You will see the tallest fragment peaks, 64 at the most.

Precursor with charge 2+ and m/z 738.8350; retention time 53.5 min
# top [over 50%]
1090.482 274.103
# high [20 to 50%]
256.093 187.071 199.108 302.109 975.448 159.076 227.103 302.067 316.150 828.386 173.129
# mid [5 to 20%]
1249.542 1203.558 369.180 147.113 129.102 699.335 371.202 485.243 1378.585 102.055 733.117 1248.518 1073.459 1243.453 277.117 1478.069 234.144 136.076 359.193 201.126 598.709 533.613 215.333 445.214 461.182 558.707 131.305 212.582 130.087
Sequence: DASIDFEDVNHSK
Reliability: 99%
Theoretical neutral mass: 1475.6529 Da | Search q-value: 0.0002 | Order taken from the database: D1-A2, D8-V9
Assigned peaks: y9 1090.482, b3 274.103, b3-H2O 256.093, b2 187.071, y8 975.448, a2 159.076, internal SID 316.150, y7 828.386, y10 1203.558, b4-H2O 369.180, y1 147.113, y1-H2O 129.102, y6 699.335, y3 371.202, y4 485.243, imm E 102.055, y9-NH3 1073.459, internal FE 277.117, y2 234.144, y1-NH3 130.087

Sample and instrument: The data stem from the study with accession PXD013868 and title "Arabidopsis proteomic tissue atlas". Source organism: Arabidopsis thaliana. Recorded for this sample: strain: Columbia-0; genotype: wild type. Digestion: trypsin. How were the spectra acquired? On Q Exactive HF, using HCD.